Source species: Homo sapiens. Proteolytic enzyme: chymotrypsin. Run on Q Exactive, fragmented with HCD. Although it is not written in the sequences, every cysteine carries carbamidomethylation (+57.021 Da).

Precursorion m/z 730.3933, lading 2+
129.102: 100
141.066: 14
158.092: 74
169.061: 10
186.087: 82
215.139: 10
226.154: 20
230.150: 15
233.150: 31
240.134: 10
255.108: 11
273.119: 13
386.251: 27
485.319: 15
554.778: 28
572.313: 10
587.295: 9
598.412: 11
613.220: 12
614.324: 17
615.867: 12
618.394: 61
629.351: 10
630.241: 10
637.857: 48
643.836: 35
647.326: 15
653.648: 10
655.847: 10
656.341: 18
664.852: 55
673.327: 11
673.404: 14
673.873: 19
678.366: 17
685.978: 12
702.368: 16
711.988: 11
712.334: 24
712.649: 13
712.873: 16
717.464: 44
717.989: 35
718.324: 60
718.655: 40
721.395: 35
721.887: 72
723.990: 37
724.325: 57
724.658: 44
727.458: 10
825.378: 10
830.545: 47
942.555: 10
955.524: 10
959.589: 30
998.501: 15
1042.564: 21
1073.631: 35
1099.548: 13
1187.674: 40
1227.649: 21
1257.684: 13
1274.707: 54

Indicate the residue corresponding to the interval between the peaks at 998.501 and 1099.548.
The residue mass of threonine (T) is 101.048, which matches the gap of 101.047.

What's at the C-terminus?
That is leucine or isoleucine (L/I).

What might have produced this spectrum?
NASNNELVRTKTL
P(correct): 0.99

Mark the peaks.
a2 158.09
b2-17 169.06
b2 186.09
y2-18 215.14
internal-TK 230.15
y2 233.15
b3-18 255.11
b3 273.12
internal-RTK 386.25
internal-VRTK 485.32
b6-17 613.22
b11^2 614.32
y5 618.39
y11^2 637.86
b12-18^2 655.85
b12-17^2 656.34
b12^2 664.85
y6 717.46
parent-18^2 721.40
parent-17^2 721.89
b8-17 825.38
y7 830.55
y8-17 942.56
y8 959.59
b9 998.50
y9 1073.63
b10 1099.55
y10 1187.67
b11 1227.65
y11-17 1257.68
y11 1274.71

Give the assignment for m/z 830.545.
Ion y7 is the peak at m/z 830.545: the last 7 residues (LVRTKTL), charge 1+.

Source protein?
Small ribosomal subunit protein eS8 (RPS8, P62241), residues 84 to 96.

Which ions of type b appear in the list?
b2, b3, b9, b10, b11 and b12.

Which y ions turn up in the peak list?
y2, y5, y6, y7, y8, y9, y10 and y11.